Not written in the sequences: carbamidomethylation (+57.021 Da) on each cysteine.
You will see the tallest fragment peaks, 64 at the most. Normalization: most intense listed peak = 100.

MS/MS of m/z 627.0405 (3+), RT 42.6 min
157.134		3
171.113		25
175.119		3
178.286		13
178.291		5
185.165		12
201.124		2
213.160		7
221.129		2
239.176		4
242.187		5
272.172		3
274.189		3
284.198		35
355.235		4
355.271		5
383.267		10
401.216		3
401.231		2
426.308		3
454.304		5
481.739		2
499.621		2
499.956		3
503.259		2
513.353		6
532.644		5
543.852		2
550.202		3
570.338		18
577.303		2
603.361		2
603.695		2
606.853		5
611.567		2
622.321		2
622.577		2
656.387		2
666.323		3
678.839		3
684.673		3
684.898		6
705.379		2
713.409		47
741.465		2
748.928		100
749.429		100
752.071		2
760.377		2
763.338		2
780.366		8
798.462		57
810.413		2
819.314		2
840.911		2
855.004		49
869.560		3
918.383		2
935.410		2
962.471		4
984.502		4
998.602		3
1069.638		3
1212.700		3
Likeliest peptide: AVLVAGGVE[+14.0157]AEKLDKLPR (confidence 90%)
Mods: methylation on E9 | Molecular formula: C84H147N23O25 | Precursor error: +3.1 ppm | Backbone bonds with an ion: 15 of 17 | From protein: DNA-directed RNA polymerase subunit beta (rpoB, P0A8V4)
Ion assignments: 171.113 is b2, 175.119 is y1, 185.165 is int VL-CO, 213.160 is int VL, 242.187 is int KL, 272.172 is y2, 284.198 is b3, 355.271 is a4, 383.267 is b4, 426.308 is a5, 454.304 is b5, 513.353 is y4, 532.644 is y15^3+, 570.338 is y16^3+, 603.361 is y17^3+, 603.695 is y17^3+ iso1, 606.853 is y10^2+, 656.387 is y11^2+, 684.898 is y12^2+, 713.409 is y13^2+, 741.465 is y6, 748.928 is y14^2+, 749.429 is y14^2+ iso1, 798.462 is y15^2+, 855.004 is y16^2+, 869.560 is y7, 998.602 is y8, 1069.638 is y9, 1212.700 is y10

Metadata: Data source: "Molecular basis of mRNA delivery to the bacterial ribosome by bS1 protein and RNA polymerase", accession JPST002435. The biological material was derived from Escherichia coli. Recorded for this sample: fraction: peptide SEC fraction 8. Protease: trypsin. The peptide ions were fragmented by HCD; the mass spectrometer was Orbitrap Fusion Lumos.